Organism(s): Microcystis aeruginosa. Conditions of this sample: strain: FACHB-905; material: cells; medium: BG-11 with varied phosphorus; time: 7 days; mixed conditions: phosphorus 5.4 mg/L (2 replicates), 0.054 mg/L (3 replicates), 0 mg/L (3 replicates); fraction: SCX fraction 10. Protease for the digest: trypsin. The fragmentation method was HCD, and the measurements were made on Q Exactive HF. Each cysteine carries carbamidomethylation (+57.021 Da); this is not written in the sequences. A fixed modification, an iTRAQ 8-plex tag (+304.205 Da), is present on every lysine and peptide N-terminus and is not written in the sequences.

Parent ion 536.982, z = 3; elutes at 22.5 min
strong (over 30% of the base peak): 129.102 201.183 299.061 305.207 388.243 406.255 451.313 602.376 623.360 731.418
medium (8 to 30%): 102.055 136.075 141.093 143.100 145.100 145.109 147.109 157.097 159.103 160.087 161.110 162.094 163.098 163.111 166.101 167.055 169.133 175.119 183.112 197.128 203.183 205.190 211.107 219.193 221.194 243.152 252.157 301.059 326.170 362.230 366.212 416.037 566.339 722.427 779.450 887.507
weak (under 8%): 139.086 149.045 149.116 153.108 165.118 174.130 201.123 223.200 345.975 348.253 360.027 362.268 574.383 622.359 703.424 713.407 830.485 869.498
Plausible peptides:
#1 TPVEVGVGDK (confidence 99%)
Modifications: only the fixed ones; Molecular formula: C57[13C]14H121N17[15N]2O22; Theoretical neutral mass: 1607.9344 Da; Bond coverage: 8 of 9; Stretches of unproven order: P2-V3
Identified fragments:
y3 623.36
b1 406.26
b4 731.42
y1 451.31
b3 602.38
cleaved tag 305.21
b6 887.51
y2 566.34
int(PVE) 326.17
imm(E) 102.06
y5 779.45
y4 722.43
a3 574.38
b4-H2O 713.41
a4 703.42
b5 830.49
b6-H2O 869.50